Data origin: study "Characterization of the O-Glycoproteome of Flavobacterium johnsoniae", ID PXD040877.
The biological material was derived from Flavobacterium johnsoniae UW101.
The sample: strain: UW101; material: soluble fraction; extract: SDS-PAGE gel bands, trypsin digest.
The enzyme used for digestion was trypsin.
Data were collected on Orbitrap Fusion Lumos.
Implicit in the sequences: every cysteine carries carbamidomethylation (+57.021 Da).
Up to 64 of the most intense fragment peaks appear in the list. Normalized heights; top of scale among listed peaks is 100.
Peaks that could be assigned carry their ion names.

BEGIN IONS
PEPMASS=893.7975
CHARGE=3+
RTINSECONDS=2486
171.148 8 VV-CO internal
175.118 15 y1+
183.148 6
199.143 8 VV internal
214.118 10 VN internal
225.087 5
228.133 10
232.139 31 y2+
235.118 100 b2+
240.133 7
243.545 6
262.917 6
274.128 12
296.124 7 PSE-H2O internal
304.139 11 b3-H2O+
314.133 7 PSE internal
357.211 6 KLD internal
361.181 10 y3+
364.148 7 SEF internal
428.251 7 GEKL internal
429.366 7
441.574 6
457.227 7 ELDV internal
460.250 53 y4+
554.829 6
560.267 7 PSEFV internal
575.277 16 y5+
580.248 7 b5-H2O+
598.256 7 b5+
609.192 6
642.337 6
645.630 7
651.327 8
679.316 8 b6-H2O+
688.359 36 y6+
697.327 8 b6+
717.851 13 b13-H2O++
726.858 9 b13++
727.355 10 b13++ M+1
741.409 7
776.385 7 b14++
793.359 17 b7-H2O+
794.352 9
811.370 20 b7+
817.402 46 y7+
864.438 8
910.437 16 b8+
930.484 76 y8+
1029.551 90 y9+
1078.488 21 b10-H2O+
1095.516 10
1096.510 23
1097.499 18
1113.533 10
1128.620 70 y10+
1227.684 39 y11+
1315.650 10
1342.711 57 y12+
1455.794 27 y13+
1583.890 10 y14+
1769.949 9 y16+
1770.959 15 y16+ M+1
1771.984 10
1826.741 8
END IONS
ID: HPSEFVNVGEKLDVVVLELDVEGR
Probability: 99%
Competing matches: n/a
Elemental formula: C119H191N31O39
Monoisotopic mass: 2678.3915 Da
Explained intensity: 82%
Cleavages seen: 19 of 23
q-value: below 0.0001
Protein: 30S ribosomal protein S1 (rpsA, A5FG81)
Residues: 429-452
Organism: Flavobacterium johnsoniae
Precursor neutral mass: 2678.371 Da
Order not fixed by the main ion series: H1-P2, S3-F5, G9-E10